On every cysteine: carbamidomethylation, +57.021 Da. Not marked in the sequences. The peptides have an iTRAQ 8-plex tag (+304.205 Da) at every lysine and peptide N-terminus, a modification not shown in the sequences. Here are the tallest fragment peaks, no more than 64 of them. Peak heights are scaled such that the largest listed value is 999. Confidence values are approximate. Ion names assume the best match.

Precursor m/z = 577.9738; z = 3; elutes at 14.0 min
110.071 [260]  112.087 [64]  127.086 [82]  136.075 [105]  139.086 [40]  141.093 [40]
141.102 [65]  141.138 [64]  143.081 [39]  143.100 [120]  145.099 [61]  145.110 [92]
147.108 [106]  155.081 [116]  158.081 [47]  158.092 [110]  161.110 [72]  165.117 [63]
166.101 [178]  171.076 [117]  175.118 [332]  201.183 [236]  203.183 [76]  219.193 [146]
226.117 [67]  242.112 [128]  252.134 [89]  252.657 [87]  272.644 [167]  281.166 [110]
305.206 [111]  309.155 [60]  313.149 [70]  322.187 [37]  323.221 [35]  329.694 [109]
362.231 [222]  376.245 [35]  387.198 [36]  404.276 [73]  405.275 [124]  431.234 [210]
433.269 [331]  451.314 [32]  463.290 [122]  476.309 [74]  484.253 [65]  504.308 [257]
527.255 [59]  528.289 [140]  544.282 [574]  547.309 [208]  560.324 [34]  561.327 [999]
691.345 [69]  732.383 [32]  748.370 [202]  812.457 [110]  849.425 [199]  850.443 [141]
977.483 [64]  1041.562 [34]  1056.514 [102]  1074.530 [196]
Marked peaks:
* 175.118 = y1 +R
* 431.234 = y5
* 544.282 = y6 +P[+15.9949]
* 272.644 = y6 2+
* 691.345 = y7 +F
* 748.370 = y8 +G
* 849.425 = y9 +T
* 977.483 = y11 +GA
* 1074.530 = y12 +P
* 362.231 = b1 +G
* 433.269 = b2 +A
* 504.308 = b3 +A
* 561.327 = b4 +G
* 812.457 = b7 +PPG
* 1041.562 = b10 +ATG
* 158.092 = y1-NH3
* 527.255 = y6-NH3
* 1056.514 = y12-H2O
* 405.275 = a2
* 476.309 = a3
* 127.086 = internal GP-CO
* 143.081 = internal AA
* 155.081 = internal GP
* 171.076 = internal P[+15.9949]G
* 226.117 = internal AGP
* 242.112 = internal P[+15.9949]GA
* 252.134 = internal GPP
* 309.155 = internal GPPG
* 313.149 = internal P[+15.9949]GAA
* 112.087 = Imm-R-NH3
Best hit: GAAGPPGATGFP[+15.9949]GAAGR (probable)
Modified residues: oxidation on P12; Chemical formula: C68[13C]7H118N23[15N]O23; Explained intensity: 62%; From protein: Collagen type I alpha 1 (COLlA1, E2GK07); Residues: 851-867; Species: Ctenopharyngodon idella; Observed mass: 1730.900 Da; Order taken from the database: G13-G16

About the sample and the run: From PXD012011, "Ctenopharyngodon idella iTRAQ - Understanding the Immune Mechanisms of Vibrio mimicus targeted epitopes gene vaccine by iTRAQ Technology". Sample from Ctenopharyngodon idella. The proteins underwent trypsin digestion. The mass spectrometer used for acquisition was Q Exactive.